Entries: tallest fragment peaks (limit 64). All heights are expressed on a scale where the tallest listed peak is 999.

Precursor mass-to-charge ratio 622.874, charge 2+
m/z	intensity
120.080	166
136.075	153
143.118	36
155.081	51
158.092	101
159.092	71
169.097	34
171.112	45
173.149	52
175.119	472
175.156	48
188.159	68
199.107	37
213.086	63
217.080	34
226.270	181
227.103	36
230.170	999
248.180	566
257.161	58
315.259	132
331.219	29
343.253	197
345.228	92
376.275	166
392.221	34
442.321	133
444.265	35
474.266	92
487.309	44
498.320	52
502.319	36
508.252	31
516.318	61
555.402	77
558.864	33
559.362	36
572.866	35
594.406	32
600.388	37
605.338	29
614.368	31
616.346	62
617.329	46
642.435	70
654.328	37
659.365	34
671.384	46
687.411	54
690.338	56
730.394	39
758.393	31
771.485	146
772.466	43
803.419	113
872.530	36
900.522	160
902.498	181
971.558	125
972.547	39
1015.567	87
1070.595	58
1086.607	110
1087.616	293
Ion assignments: y1-NH3 = 158.092 | y1 = 175.119 | whole tag = 230.170 | y2-NH3 = 257.161 | a1 = 315.259 | b1 = 343.253 | y3 = 345.228 | b2 = 442.321 | y4 = 474.266 | b3 = 555.402 | p-NH3^2+ = 614.368 | b4 = 642.435 | y6 = 690.338 | b5 = 771.485 | y7 = 803.419 | a6 = 872.530 | b6 = 900.522 | y8 = 902.498 | b7 = 971.558
Peptide matches:
1. (+229.16)-LVLSEEAVR - very high
PTMs: a TMT 6/10/11-plex tag on the N-terminus; Chemical formula: C52[13C]4H98N13[15N]O17; Calculated mass: 1243.7339 Da; Explained intensity: 50%; Species: Homo sapiens; Order taken from the database: none

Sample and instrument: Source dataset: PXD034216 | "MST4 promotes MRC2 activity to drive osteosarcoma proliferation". Species of origin: Homo sapiens. Conditions of this sample: strain: SaOS-2; material: osteosarcoma cells; tmt mix: MST4 overexpression and empty vector control, three replicates each. Digestion protease: trypsin. Precursors were fragmented using HCD; instrument: Orbitrap Fusion.